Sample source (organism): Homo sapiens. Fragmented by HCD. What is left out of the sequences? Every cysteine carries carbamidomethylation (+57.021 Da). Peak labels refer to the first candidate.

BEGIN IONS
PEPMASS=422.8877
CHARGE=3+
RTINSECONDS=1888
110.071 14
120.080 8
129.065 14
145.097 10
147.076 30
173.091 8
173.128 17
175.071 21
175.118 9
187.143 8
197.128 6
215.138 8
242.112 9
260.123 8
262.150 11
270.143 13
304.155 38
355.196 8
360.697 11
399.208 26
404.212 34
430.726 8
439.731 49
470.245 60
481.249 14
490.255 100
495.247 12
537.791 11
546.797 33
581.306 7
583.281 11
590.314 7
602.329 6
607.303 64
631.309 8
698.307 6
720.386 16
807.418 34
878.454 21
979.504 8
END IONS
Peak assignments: 110.07: imm. H | 145.10: TA-28 internal | 147.08: a(2) | 173.09: TA internal | 175.07: b(2) | 175.12: y(1) | 187.14: LT-28 internal | 197.13: LT-18 internal | 215.14: LT internal | 242.11: TAS-18 internal | 260.12: TAS internal | 262.15: y(2) | 270.14: b(3)-18 | 304.16: y(5)(2+) | 360.70: y(6)(2+) | 399.21: y(3) | 404.21: y(7)(2+) | 430.73: y(8)-18(2+) | 439.73: y(8)(2+) | 470.25: y(4) | 481.25: y(9)-18(2+) | 490.26: y(9)(2+) | 537.79: y(10)-18(2+) | 546.80: y(10)(2+) | 581.31: y(11)-18(2+) | 590.31: y(11)(2+) | 607.30: y(5) | 720.39: y(6) | 807.42: y(7) | 878.45: y(8) | 979.50: y(9)
Top hit: SSLTASLHAHSR (99%)
Modifications: none
Chemical formula: C52H87N19O18
Precursor mass error: -5.0 ppm
Explained intensity: 88%
Taxon: Homo sapiens
Neutral mass: 1265.641 Da
Order not shown by the fragments: none